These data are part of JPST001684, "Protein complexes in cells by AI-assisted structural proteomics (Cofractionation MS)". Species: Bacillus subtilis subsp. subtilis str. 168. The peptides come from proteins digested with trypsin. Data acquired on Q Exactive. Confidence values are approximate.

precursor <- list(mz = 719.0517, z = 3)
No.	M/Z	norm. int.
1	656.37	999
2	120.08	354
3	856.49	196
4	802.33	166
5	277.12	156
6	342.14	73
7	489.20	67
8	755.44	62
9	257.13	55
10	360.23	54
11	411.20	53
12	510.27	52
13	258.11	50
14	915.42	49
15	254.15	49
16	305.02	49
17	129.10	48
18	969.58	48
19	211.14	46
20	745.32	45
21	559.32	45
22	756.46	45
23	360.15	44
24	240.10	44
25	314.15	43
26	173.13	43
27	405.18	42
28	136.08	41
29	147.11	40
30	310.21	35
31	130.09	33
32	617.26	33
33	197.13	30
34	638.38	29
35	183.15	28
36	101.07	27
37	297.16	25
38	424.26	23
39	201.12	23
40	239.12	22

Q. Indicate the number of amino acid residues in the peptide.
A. Peptide length = 22 residues.

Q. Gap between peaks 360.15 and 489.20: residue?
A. Taking the difference yields 129.05, in agreement with glutamate (E), residue mass 129.04.

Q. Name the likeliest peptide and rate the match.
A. [-17.0265]-QTFEQQGIGTLLTVPGAAGGVK
Confidence: very strong

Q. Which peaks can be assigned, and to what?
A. y1 147.11, y4 360.23, y7 559.32, y8 656.37, y9 755.44, y10 856.49, y11 969.58, b3 360.15, b4 489.20, b5 617.26, b6 745.32, b7 802.33, b8 915.42, y1-H2O 129.10, y1-NH3 130.09, b3-H2O 342.14, TV-CO internal 173.13, VP internal 197.13, TV internal 201.12, EQ-H2O internal 240.10, VPG internal 254.15, QQ internal 257.13, EQ internal 258.11, FE internal 277.12, PGAA internal 297.16, FEQ internal 405.18, PGAAGG internal 411.20, imm Q 101.07, imm F 120.08

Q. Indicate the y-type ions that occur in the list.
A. y1, y4, y7, y8, y9, y10 and y11.